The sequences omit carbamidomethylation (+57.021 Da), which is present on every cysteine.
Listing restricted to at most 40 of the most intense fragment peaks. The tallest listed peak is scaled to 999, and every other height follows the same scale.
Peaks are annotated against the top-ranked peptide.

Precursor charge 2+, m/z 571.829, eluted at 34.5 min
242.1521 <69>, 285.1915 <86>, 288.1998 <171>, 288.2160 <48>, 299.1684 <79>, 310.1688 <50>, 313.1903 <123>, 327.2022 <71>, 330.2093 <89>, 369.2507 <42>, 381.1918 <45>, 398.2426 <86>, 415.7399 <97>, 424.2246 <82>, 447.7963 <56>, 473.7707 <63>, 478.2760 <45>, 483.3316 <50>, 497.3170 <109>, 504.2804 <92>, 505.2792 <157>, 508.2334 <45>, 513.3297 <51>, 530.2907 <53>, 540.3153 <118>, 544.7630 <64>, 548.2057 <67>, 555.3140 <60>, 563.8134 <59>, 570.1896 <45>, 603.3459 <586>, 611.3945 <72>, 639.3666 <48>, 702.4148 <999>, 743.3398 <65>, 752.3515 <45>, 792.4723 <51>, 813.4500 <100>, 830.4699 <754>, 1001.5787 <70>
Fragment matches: y_6 702.4148; y_7 830.4699; y_5 603.3459; y_2 288.1998; b_4 313.1903; b_6 540.3153; y_7-17 813.4500; y_7^2 415.7399; y_4 504.2804; a_4 285.1915; int(GLQV) 398.2426; b_5-17 424.2246; int(QVV) 327.2022; int(LQ) 242.1521
Sequence: AAGLQVVTDLR (prob. 99%)
Calculated monoisotopic mass: 1141.6455 Da; Backbone bonds with an ion: 5 of 10; Precursor neutral mass: 1141.643 Da; Residues the ladder does not order: A1-L4, T8-D9, L10-R11

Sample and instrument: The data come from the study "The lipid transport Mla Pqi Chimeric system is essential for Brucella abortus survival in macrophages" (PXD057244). Sample species: Brucella abortus. Conditions of this sample: material: cell lysate; extract: Strep-tag affinity pull-down of MpcA (MagStrep XT beads). The peptides result from digestion with trypsin. Instrument = timsTOF Pro.